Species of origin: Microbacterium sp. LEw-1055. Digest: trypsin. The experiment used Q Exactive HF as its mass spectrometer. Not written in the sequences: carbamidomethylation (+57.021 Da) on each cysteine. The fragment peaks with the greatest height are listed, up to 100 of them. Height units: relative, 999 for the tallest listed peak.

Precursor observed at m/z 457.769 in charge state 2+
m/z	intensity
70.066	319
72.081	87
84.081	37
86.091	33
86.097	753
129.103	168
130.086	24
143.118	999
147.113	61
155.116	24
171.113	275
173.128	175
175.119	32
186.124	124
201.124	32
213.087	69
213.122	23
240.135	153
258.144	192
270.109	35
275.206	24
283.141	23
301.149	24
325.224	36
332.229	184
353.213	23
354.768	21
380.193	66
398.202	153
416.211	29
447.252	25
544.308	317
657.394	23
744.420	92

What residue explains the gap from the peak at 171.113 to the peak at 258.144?
Taking the difference yields 87.031, in agreement with serine (S), residue mass 87.032.

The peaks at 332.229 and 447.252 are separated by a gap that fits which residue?
The spacing of 115.023 matches aspartate (D), whose residue mass is 115.027.

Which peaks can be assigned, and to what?
70.066 -> P immonium; 84.081 -> K-NH3 immonium; 86.097 -> L/I immonium; 129.103 -> y1-H2O; 130.086 -> y1-NH3; 143.118 -> a2; 147.113 -> y1; 171.113 -> b2; 173.128 -> int. LS-CO; 186.124 -> int. GK; 201.124 -> int. LS; 213.087 -> int. PD; 240.135 -> b3-H2O; 258.144 -> b3; 270.109 -> int. PDG; 275.206 -> y2; 301.149 -> int. DGK; 332.229 -> y3; 353.213 -> b4-H2O; 398.202 -> int. PDGK; 447.252 -> y4; 544.308 -> y5; 657.394 -> y6; 744.420 -> y7

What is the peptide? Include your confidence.
#1 GLSLPDGKK	0.99

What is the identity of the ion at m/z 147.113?
m/z 147.113 is due to y1, that is, the last residue (K), charge 1+.

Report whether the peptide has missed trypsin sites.
Yes, 1: after K8.

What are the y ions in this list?
y1, y2, y3, y4, y5, y6 and y7.